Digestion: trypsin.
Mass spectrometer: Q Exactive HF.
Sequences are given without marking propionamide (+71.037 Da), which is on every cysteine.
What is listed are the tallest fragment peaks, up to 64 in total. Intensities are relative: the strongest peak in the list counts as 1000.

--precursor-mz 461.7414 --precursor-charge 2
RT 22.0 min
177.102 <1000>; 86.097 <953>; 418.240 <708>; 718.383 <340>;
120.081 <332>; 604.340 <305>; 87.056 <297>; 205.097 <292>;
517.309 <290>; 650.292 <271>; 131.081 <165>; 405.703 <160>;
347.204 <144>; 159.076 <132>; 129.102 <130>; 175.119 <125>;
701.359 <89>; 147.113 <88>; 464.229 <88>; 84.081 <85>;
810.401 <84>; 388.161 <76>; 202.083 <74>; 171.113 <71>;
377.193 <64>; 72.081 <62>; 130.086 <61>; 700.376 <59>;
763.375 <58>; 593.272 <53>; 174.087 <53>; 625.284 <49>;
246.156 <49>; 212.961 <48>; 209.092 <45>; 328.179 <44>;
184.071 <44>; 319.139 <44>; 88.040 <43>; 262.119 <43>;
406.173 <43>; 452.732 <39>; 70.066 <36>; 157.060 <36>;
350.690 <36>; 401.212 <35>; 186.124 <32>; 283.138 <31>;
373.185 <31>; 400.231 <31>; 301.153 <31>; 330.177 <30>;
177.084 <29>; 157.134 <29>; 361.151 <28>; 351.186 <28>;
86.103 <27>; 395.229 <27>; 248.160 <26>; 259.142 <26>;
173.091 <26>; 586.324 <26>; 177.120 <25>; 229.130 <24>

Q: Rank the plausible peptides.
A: GFNSVATAR - secure

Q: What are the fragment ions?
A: 177.102 [a2], 418.240 [y4], 718.383 [y7], 120.081 [imm F], 604.340 [y6], 87.056 [imm N], 205.097 [b2], 517.309 [y5], 347.204 [y3], 175.119 [y1], 701.359 [y7-NH3], 388.161 [b4-H2O], 202.083 [internal NS], 171.113 [internal VA], 72.081 [imm V], 700.376 [y7-H2O], 174.087 [internal NS-CO], 246.156 [y2], 184.071 [internal NS-H2O], 319.139 [b3], 262.119 [internal FN], 406.173 [b4], 452.732 [parent-H2O²⁺], 350.690 [y7-H2O²⁺], 401.212 [y4-NH3], 283.138 [internal NSV-H2O], 400.231 [y4-H2O], 301.153 [internal NSV], 330.177 [y3-NH3], 351.186 [y7-NH3²⁺], 173.091 [internal AT], 229.130 [y2-NH3]
Likely also present: SAIGEGMTR [z=2] - 159.076 [b2], 464.229 [y4], 593.272 [y5], 650.292 [y6], 763.375 [y7]